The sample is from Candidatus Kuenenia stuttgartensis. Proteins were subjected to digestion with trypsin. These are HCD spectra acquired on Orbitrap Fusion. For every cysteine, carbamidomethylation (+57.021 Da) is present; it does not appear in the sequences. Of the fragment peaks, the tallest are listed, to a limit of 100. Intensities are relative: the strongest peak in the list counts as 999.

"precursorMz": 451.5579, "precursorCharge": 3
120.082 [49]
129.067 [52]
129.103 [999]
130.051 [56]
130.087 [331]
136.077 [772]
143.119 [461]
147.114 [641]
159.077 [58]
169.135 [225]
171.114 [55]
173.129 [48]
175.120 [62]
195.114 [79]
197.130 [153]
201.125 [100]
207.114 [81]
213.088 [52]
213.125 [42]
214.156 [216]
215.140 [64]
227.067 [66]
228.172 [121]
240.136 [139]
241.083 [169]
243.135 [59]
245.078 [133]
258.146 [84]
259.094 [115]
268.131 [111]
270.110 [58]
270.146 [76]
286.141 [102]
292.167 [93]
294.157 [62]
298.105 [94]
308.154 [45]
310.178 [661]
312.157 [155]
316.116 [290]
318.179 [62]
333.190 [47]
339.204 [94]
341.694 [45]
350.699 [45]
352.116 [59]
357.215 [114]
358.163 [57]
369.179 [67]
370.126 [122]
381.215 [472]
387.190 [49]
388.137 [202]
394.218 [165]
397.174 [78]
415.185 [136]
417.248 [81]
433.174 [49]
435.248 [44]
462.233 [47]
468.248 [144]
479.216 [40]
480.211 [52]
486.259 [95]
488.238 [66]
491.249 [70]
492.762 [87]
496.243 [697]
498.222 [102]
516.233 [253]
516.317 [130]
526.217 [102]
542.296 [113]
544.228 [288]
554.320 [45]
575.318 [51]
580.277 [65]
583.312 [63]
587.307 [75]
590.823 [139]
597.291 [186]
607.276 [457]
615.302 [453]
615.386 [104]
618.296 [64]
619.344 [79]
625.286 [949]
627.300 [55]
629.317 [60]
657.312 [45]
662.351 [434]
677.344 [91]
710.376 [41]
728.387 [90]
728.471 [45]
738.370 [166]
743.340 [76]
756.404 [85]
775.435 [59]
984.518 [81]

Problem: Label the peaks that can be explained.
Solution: 147.114 y1 +K, 310.178 y2 +Y, 381.215 y3 +A, 496.243 y4 +D, 625.286 y5 +E, 738.370 y6 +I, 627.300 y10^2+, 228.172 b2 +VK, 357.215 b3 +E, 486.259 b4 +E, 615.302 b5 +E, 308.154 b5^2+, 728.387 b6 +I, 129.103 y1-H2O, 130.087 y1-NH3, 292.167 y2-H2O, 479.216 y4-NH3, 607.276 y5-H2O, 618.296 y10-H2O^2+, 339.204 b3-H2O, 468.248 b4-H2O, 597.291 b5-H2O, 710.376 b6-H2O, 587.307 a5, 215.140 internal EI-CO, 227.067 internal ED-H2O, 240.136 internal KE-H2O, 241.083 internal EE-H2O, 243.135 internal EI, 245.078 internal ED, 258.146 internal KE, 259.094 internal EE, 298.105 internal EDA-H2O, 316.116 internal EDA, 358.163 internal IED, 369.179 internal KEE-H2O, 370.126 internal EEE-H2O, 387.190 internal KEE, 388.137 internal EEE, 516.233 internal KEEE, 136.077 Imm-Y

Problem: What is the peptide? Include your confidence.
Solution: VKEEEIEDAYK [0.99]

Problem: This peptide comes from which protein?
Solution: Histidinol dehydrogenase (hisD, A0A6G7GP84, Kuenenia stuttgartiensis), residues 70 to 80.